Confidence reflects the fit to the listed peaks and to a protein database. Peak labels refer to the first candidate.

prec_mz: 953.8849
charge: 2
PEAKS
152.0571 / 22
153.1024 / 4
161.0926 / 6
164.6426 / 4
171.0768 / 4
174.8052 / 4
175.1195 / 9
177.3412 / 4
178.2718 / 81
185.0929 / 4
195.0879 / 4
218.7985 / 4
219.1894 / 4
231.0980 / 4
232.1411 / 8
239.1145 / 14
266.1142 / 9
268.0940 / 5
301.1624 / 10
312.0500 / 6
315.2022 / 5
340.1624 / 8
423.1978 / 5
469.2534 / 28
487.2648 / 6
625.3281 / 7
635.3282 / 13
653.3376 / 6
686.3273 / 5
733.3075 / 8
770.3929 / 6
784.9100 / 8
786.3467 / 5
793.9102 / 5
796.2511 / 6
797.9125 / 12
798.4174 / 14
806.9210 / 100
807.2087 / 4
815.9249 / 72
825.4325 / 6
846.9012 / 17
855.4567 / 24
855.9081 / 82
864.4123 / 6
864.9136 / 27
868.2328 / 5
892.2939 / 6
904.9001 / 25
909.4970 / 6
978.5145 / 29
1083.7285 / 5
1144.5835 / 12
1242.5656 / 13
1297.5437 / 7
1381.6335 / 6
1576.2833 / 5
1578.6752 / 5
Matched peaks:
978.51 b10-H3PO4
469.25 y5-H3PO4
904.90 prec-H3PO4++
239.11 b2
1242.57 b12-H3PO4
301.16 y3-H3PO4
175.12 y1
232.14 y2
340.16 b3
733.31 y7-H3PO4
1297.54 y12-H3PO4
625.33 b6
909.50 b9
423.20 b4-H2O
Proposed peptide: THTTALAGRS[Phospho]PS[Phospho]PAS[Phospho]GR
How sure: very high
Modified residues: phosphorylation on S10, phosphorylation on S12 and phosphorylation on S15
Formula: C68H118N25O33P3
Calculated mass: 1905.7537 Da
Mass error: +0.8 ppm
Share of listed intensity explained: 22%
Bond coverage: 6 of 16
Residues whose order the peaks leave open: T1-H2, T4-L6, A7-R9, S10-S15

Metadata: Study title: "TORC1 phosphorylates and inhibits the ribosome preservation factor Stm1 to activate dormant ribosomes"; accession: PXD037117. Species listed for the study: Saccharomyces cerevisiae and Homo sapiens. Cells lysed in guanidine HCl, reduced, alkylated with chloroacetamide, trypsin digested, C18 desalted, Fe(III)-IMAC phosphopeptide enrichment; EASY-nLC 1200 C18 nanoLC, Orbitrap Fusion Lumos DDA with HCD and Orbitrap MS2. Sample details: extract: phosphopeptides (Fe(III)-IMAC enrichment). Instrument | Orbitrap Fusion Lumos.